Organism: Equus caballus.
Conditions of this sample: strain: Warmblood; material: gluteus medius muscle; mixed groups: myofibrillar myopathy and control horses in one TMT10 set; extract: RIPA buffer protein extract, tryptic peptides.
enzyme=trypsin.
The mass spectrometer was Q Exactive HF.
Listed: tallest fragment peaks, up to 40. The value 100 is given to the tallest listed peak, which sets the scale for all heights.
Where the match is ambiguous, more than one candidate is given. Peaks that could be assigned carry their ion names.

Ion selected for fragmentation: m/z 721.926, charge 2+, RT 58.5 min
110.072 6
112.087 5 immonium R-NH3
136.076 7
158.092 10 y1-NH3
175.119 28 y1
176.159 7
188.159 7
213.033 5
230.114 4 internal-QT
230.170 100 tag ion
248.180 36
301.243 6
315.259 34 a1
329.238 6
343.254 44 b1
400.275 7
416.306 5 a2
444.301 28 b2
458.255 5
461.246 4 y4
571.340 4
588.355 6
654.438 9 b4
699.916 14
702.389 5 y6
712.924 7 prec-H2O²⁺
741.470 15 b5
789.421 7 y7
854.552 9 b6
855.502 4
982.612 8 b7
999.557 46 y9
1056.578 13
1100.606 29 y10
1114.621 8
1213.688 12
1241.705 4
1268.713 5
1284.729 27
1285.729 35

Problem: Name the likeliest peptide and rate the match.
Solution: {"[TMT6plex]-ITPLSLQTQGR": 0.99}

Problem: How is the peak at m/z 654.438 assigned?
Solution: That's b4 at m/z 654.438, in other words the first 4 residues (ITPL), charge 1+.